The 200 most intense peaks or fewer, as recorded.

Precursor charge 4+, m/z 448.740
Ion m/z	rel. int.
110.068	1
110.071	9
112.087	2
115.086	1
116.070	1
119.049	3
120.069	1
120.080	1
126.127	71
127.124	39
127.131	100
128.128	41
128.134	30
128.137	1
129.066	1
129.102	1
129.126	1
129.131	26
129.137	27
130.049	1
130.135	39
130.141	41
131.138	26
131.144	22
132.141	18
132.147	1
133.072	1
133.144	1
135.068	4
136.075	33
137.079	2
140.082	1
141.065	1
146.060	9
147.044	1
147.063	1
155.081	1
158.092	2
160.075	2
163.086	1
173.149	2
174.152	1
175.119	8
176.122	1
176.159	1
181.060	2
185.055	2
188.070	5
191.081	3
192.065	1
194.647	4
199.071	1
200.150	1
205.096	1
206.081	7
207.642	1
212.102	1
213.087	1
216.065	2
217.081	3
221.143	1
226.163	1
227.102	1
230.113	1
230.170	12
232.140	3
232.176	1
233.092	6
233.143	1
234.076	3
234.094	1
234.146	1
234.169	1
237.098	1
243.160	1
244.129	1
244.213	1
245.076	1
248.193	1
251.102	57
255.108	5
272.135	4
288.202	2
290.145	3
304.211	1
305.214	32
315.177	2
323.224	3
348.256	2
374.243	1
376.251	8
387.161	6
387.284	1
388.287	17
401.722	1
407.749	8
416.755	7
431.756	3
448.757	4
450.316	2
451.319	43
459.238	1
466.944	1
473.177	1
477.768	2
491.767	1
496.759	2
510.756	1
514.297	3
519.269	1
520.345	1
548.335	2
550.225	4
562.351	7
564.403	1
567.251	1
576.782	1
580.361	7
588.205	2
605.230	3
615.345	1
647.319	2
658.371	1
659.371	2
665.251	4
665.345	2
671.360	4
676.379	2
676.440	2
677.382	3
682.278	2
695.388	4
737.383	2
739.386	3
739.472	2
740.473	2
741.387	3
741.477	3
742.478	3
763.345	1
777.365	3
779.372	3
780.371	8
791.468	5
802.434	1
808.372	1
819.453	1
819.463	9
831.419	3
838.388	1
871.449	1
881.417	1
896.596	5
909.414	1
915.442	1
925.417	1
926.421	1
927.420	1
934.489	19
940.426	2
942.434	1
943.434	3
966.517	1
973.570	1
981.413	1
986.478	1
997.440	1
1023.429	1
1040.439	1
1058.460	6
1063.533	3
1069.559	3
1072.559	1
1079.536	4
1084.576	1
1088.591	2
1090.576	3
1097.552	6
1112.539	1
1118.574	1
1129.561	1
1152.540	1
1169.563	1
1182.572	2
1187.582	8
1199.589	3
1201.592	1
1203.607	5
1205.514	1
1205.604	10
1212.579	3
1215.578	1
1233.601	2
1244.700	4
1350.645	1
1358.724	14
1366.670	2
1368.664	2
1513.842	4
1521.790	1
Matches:
1. DYDRDK(tmtpro)DEK(tmtpro) [0.99]
Formula: C64[13C]14H124N16[15N]4O27 | Backbone bonds with an ion: 7 of 8 | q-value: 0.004 | Source protein: Reticulocalbin-1 (Rcn1, Q05186) | Location: 120-128 | Taxon: Mus musculus | Measured neutral mass: 1790.931 Da
Marked peaks: 112.09 = imm R-NH3 | 126.13 = tag reporter | 127.12 = tag reporter | 127.13 = tag reporter | 128.13 = tag reporter | 128.13 = tag reporter | 128.14 = tag reporter | 129.13 = tag reporter | 129.13 = tag reporter | 129.14 = tag reporter | 130.14 = tag reporter | 130.14 = tag reporter | 131.14 = tag reporter | 131.14 = tag reporter | 132.14 = tag reporter | 132.15 = tag reporter | 133.14 = tag reporter | 136.08 = imm Y | 137.08 = imm Y+i | 226.16 = y1(2+) | 251.10 = a2 | 305.21 = intact tag | 387.16 = internal DRD | 451.32 = y1 | 466.94 = y6(3+) | 550.23 = b4 | 562.35 = y2-H2O | 580.36 = y2 | 665.25 = b5 | 677.38 = y3-H2O | 695.39 = y3 | 819.46 = internal DRDK(tmtpro) | 1069.56 = a6 | 1079.54 = b6-H2O | 1097.55 = b6 | 1212.58 = b7 | 1513.84 = y7

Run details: The specimen is from Mus musculus. Sample details: material: chondrocytes; extract: total protein (unenriched); fraction: 12. Proteins were proteolysed with trypsin. Mass spectrometer used: Orbitrap Fusion Lumos.